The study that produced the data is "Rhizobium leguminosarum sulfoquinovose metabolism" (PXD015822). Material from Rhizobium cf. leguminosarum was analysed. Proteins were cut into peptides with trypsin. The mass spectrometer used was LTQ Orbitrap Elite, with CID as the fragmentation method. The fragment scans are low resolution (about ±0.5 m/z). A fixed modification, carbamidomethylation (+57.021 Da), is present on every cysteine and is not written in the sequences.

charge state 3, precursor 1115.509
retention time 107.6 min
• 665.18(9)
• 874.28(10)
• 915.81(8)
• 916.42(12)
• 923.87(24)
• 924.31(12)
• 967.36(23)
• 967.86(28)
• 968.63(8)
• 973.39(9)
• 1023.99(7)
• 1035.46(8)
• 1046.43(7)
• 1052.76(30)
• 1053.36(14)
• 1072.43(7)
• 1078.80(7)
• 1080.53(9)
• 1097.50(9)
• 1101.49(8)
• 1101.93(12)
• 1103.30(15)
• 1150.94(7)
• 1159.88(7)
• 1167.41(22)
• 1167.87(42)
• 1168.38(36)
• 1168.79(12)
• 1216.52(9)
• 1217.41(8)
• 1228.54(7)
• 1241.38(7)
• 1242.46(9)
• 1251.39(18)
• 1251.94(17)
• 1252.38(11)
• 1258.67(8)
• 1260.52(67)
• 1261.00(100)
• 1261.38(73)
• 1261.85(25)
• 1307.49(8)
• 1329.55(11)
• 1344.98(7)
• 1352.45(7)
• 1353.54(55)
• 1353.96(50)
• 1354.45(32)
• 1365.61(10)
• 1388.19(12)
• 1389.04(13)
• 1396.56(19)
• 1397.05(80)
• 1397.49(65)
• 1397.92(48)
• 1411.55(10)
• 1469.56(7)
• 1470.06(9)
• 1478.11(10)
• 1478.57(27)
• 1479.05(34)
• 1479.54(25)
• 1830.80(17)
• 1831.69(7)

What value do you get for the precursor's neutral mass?
With 1.00728 as the proton mass, (m/z − 1.00728) × 3 = 3343.505 Da.

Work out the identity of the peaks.
874.28  y(7)
973.39  y(8)
1072.43  y(9)
1216.52  y(11)
1329.55  y(12)
923.87  y(17)²⁺
967.86  y(18)²⁺
1023.99  y(19)²⁺
1052.76  y(20)²⁺
1167.87  y(22)²⁺
1261.00  y(23)²⁺
1353.54  y(24)²⁺
1397.05  y(25)²⁺
1479.05  y(26)²⁺
1035.46  y(27)³⁺
1241.38  b(10)
1388.19  y(25)-H2O²⁺
1469.56  y(26)-H2O²⁺
1411.55  b(12) or b(26)²⁺
1217.41  y(11) 13C

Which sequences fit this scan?
- AGLFYSWWDDGLSGETDDIGSVVTLHNSM[+15.9949]R | high, 98%

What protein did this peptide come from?
Porin (GGI64_000107, A0A7Z0DU31, Rhizobium leguminosarum), residues 134 to 163 (not unique: other genes encoding it, 1).